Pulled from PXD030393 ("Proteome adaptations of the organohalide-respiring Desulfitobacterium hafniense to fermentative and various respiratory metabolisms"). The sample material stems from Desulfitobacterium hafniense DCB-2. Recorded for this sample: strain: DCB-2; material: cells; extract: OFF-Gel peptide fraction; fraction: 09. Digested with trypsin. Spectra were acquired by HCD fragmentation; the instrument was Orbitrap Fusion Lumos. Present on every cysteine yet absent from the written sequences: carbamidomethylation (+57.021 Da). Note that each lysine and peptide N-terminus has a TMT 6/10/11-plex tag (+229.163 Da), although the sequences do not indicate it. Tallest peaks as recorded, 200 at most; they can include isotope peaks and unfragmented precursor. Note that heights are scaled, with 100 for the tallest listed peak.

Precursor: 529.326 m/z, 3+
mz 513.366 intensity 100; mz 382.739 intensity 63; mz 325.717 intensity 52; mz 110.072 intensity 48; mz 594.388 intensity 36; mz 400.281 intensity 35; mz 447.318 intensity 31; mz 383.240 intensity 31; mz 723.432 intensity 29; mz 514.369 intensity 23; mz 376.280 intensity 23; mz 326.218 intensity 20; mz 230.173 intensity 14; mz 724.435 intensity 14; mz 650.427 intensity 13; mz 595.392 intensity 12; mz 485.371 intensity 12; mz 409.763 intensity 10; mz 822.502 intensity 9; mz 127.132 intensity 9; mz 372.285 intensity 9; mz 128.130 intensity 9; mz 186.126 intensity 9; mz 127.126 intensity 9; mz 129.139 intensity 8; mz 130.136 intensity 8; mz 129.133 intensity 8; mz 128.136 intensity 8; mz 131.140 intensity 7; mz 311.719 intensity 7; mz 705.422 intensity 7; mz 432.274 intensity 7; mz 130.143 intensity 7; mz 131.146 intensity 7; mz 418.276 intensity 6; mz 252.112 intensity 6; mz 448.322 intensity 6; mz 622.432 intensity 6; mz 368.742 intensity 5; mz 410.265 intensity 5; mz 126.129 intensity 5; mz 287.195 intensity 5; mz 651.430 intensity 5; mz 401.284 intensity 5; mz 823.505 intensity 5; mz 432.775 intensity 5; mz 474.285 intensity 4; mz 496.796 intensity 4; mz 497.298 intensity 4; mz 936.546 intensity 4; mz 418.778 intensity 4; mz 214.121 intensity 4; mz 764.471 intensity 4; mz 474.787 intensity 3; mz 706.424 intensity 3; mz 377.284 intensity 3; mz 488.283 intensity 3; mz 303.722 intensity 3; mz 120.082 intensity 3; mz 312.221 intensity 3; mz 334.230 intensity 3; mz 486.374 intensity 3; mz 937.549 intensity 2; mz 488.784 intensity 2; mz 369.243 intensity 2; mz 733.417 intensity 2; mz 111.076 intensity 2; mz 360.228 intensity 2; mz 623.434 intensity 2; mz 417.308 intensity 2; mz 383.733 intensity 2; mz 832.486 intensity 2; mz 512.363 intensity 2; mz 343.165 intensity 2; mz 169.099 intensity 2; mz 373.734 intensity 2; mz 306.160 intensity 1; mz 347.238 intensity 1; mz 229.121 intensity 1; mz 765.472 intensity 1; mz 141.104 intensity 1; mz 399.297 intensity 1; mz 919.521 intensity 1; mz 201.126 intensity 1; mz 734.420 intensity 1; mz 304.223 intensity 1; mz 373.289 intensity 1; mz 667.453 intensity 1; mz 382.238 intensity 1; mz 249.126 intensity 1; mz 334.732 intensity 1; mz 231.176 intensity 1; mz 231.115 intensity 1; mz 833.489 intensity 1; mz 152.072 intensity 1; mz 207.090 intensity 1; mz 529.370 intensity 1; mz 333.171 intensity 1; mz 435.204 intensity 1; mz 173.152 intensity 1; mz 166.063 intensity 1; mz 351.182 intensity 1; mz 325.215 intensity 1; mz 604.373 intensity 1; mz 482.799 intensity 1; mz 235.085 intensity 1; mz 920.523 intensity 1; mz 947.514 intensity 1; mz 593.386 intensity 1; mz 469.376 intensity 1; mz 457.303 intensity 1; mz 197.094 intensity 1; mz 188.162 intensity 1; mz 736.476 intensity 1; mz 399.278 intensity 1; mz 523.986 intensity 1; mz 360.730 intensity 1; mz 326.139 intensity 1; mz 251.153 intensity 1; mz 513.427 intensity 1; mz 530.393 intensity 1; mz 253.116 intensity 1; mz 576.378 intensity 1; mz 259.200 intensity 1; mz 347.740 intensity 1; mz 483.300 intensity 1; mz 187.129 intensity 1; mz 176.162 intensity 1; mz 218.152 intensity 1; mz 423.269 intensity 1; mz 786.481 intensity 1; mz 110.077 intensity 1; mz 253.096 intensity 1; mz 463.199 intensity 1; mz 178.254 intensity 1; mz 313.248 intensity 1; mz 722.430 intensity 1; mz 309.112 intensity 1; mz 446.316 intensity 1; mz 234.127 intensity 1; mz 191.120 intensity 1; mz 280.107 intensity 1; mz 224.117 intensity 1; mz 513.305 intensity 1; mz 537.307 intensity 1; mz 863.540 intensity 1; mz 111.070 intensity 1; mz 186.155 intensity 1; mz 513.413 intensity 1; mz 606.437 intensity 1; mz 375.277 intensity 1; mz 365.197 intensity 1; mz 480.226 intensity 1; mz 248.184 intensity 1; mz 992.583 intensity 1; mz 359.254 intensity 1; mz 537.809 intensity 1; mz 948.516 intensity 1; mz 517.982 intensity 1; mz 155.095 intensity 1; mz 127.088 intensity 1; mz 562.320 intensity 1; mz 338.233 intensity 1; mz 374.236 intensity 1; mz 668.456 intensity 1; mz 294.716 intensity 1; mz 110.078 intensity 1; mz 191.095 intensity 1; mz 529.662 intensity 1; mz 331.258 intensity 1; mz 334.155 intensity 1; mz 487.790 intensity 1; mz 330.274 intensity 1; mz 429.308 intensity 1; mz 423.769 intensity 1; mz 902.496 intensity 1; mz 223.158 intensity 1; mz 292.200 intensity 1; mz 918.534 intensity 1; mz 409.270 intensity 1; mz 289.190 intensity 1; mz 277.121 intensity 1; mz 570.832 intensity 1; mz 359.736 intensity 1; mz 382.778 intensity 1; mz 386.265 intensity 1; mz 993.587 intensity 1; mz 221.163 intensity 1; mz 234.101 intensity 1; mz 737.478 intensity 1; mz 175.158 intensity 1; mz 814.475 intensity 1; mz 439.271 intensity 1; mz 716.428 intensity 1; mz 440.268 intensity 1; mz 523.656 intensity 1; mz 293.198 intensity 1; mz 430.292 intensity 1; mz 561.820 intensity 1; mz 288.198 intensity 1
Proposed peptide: GLLHNVEFAK
P(correct): 99%
Modified residues: only the fixed ones; Molecular formula: C68[13C]8H122N16[15N]2O18; Explained intensity: 86%; Source protein: ATP synthase subunit a (atpB, B8FZ40); Species: Desulfitobacterium hafniense; Neutral mass: 1584.956 Da
Annotated peaks: 110.07 [Imm-H]; 120.08 [Imm-F]; 126.13 [tag reporter]; 127.13 [tag reporter]; 127.13 [tag reporter]; 128.13 [tag reporter]; 128.14 [tag reporter]; 129.13 [tag reporter]; 129.14 [tag reporter]; 130.14 [tag reporter]; 130.14 [tag reporter]; 131.14 [tag reporter]; 131.15 [tag reporter]; 186.13 [int NV-CO]; 187.13 [int NV-CO M+1]; 201.13 [int VE-CO]; 214.12 [int NV]; 223.16 [int LH-CO]; 224.12 [int HN-CO]; 229.12 [int VE]; 230.17 [tag ion]; 231.18 [tag ion M+1]; 249.13 [int EF-CO]; 251.15 [int LH]; 252.11 [int HN]; 253.12 [int HN M+1]; 259.20 [a(1)]; 277.12 [int EF]; 287.20 [b(1)]; 288.20 [b(1) M+1]; 325.72 [b(4)++]; 326.22 [b(4)++ M+1]; 343.17 [int NVE]; 351.18 [int HNV]; 359.25 [y(1)-NH3]; 365.20 [int LHN]; 372.29 [a(2)]; 373.29 [a(2) M+1]; 373.73 [b(5)-H2O++]; 374.24 [b(5)-H2O++ M+1]; 376.28 [y(1)]; 377.28 [y(1) M+1]; 382.74 [b(5)++]; 383.24 [b(5)++ M+1]; 400.28 [b(2)]; 401.28 [b(2) M+1]; 423.27 [b(6)-H2O++]; 423.77 [b(6)-H2O++ M+1]; 429.31 [y(2)-H2O]; 430.29 [y(2)-NH3]; 432.27 [b(6)++]; 432.78 [b(6)++ M+1]; 447.32 [y(2)]; 448.32 [y(2) M+1]; 480.23 [int HNVE]; 485.37 [a(3)]; 486.37 [a(3) M+1]; 487.79 [b(7)-H2O++]; 488.28 [b(7)-NH3++]; 488.78 [b(7)-NH3++ M+1]; 496.80 [b(7)++]; 497.30 [b(7)++ M+1]; 513.37 [b(3)]; 514.37 [b(3) M+1]; 523.66 [parent-NH3+++]; 537.31 [y(7)++]; 537.81 [y(7)++ M+1]; 561.82 [b(8)-NH3++]; 562.32 [b(8)-NH3++ M+1]; 576.38 [y(3)-H2O]; 594.39 [y(3)]; 595.39 [y(3) M+1]; 622.43 [a(4)]; 623.43 [a(4) M+1]; 650.43 [b(4)]; 651.43 [b(4) M+1]; 705.42 [y(4)-H2O]; 706.42 [y(4)-H2O M+1]; 723.43 [y(4)]; 724.44 [y(4) M+1]; 736.48 [a(5)]; 737.48 [a(5) M+1]; 764.47 [b(5)]; 765.47 [b(5) M+1]; 822.50 [y(5)]; 823.51 [y(5) M+1]; 863.54 [b(6)]; 918.53 [y(6)-H2O]; 919.52 [y(6)-NH3]; 920.52 [y(6)-NH3 M+1]; 936.55 [y(6)]; 937.55 [y(6) M+1]; 992.58 [b(7)]; 993.59 [b(7) M+1]